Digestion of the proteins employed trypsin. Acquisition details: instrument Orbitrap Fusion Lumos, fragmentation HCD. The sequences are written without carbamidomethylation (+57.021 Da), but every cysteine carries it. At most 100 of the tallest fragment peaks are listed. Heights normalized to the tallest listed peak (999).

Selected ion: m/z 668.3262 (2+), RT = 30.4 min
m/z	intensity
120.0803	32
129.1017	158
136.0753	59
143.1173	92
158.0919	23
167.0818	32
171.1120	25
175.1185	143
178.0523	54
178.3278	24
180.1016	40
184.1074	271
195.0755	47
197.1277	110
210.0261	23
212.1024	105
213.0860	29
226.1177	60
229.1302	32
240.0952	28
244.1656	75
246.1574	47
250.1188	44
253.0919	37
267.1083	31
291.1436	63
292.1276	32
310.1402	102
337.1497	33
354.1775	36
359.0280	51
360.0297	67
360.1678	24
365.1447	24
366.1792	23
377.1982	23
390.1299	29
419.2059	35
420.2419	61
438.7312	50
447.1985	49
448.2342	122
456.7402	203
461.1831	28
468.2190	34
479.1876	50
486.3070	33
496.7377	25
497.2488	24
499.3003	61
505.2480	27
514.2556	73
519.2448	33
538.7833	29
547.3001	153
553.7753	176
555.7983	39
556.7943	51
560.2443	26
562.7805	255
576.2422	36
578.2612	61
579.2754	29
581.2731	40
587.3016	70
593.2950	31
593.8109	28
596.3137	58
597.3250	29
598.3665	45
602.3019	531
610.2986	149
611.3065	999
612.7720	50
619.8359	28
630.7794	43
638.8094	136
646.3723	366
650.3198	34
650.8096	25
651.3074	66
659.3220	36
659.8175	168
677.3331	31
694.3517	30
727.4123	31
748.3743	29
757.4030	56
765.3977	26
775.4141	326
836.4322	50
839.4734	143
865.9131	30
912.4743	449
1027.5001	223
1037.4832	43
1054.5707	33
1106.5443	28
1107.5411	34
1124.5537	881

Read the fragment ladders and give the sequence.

The precursor at m/z 668.3262, charge 2+, has a neutral mass of 1334.638 Da.

The y series goes from the C-terminus, and its starting value is water plus a proton (19.018):
y1 175.1185: +156.1007 = R
y2 246.1574: +71.0389 = A
y3 377.1982: +131.0408 = M
y4 448.2342: +71.0360 = A
y5 547.3001: +99.0659 = V
y6 646.3723: +99.0722 = V
y7 775.4141: +129.0418 = E
y8 912.4743: +137.0602 = H
y9 1027.5001: +115.0258 = D
y10 1124.5537: +97.0536 = P
What is left from the last y ion to MH+: 211.09 = a mass that would fit N + P

These singly charged ions give only part of the sequence: {211.09}PDHEVVAMAR.

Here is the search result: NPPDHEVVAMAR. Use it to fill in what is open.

211.09: NP, 211.096 by calculation
The whole peptide comes to 1334.640 Da, against 1334.638 measured.

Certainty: 0.99
Peak assignments:
- 143.1173: int. VA-CO
- 158.0919: y(1)-NH3
- 171.1120: int. VA
- 175.1185: y(1)
- 184.1074: a(2)
- 195.0755: b(2)-NH3
- 212.1024: b(2)
- 213.0860: int. PD
- 229.1302: y(2)-NH3
- 246.1574: y(2)
- 253.0919: int. DH
- 267.1083: int. HE
- 291.1436: b(3)-H2O
- 292.1276: b(3)-NH3
- 310.1402: int. PPD
- 360.1678: y(3)-NH3
- 366.1792: int. HEV
- 377.1982: y(3)
- 447.1985: int. PPDH
- 448.2342: y(4)
- 456.7402: y(8)(2+)
- 479.1876: int. PDHE
- 505.2480: y(9)-H2O(2+)
- 514.2556: y(9)(2+)
- 547.3001: y(5)
- 553.7753: y(10)-H2O(2+)
- 562.7805: y(10)(2+)
- 576.2422: int. PPDHE
- 578.2612: int. PDHEV
- 581.2731: b(11)(2+)
- 602.3019: y(11)-H2O(2+)
- 611.3065: y(11)(2+)
- 646.3723: y(6)
- 659.3220: parent-H2O(2+)
- 659.8175: parent-NH3(2+)
- 757.4030: y(7)-H2O
- 775.4141: y(7)
- 912.4743: y(8)
- 1027.5001: y(9)
- 1106.5443: y(10)-H2O
- 1107.5411: y(10)-H2O M+1
- 1124.5537: y(10)